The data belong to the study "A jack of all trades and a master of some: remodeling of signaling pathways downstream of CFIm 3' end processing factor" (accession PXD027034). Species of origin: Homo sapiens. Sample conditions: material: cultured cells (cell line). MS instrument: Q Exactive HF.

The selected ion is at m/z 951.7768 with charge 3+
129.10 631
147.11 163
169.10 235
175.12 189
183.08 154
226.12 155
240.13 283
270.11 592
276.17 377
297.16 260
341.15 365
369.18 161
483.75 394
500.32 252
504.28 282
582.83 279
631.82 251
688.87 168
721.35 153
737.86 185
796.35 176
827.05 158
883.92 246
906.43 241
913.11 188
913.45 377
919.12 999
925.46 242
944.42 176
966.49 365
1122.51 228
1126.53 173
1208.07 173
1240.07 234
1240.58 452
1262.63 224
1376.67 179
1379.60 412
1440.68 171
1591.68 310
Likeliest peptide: no confident match
Observed mass: 2852.309 Da